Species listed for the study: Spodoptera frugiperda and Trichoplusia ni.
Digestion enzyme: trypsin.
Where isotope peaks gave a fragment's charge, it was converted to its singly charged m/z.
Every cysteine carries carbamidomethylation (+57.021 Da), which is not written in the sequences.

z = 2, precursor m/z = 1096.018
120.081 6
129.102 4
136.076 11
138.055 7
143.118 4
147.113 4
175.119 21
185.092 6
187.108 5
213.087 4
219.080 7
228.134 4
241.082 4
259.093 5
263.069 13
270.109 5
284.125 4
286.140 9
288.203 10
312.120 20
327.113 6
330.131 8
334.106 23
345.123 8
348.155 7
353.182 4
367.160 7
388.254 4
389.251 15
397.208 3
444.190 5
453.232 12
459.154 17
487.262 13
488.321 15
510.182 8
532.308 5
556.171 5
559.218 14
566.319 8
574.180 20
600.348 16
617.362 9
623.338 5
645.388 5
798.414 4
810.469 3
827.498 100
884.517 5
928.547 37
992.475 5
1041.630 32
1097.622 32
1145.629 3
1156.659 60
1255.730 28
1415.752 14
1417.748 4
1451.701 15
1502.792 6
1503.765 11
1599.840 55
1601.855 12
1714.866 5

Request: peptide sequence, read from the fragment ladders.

The precursor sits at m/z 1096.018 with charge 2+, so the neutral mass is 2190.021 Da.

y ladder, starting at 19.018 for water plus a proton, read from the C-terminus:
y1 175.119: +156.101 = R
y2 288.203: +113.084 = L/I
y3 389.251: +101.048 = T
y4 488.321: +99.070 = V
y5 617.362: +129.041 = E
y7 827.498: +210.136 = tentatively L/I + P, order unknown
y8 928.547: +101.049 = T
y9 1041.630: +113.083 = L/I
y10 1156.659: +115.029 = D
y11 1255.730: +99.071 = V
y12 1415.752: +160.022 = C(+57.02)
y13 1502.792: +87.040 = S
y14 1599.840: +97.048 = P
y15 1714.866: +115.026 = D
Whole peptide (MH+) minus the last y ion: 476.16 = a gap, left open

b-ion series, N-terminus onward, starting at 1.007 (a proton):
b2 259.093: +258.086 = a gap consistent with E + E
b3 330.131: +71.038 = A

Across the two ladders, b 330.131 to the complement of y 1714.866: 147.04 = M(+15.99)

So far the sequence reads [gap 258.086]AM(ox)DPSCVDLT[gap 210.136]EVTLR, with masses in place of the unread parts. Leu and Ile weigh the same, so both are written L.

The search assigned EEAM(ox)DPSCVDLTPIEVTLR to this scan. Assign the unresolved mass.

258.086 = EE (calculated 258.085)
210.136 = PI (calculated 210.137)
The peptide's calculated mass is 2190.018 Da.

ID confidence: confident, 99%
Ions assigned: y7 at 827.50; y10 at 1156.66; y14 at 1599.84; y8 at 928.55; y9 at 1041.63; y11 at 1255.73; int(AM(ox)D) at 334.11; y1 at 175.12; b5-H2O at 574.18; b3-H2O at 312.12; b4-H2O at 459.15; y3 at 389.25; y4 at 488.32; int(PSCVD) at 559.22; y12 at 1415.75; int(M(ox)D) at 263.07; y2 at 288.20; y5 at 617.36; b3 at 330.13; int(PSC) at 345.12; int(AM(ox)) at 219.08; y13 at 1502.79; int(PS) at 185.09; int(PSC-H2O) at 327.11; b2 at 259.09; y15 at 1714.87; int(PSCV) at 444.19; int(DP) at 213.09; b2-H2O at 241.08; y7-NH3 at 810.47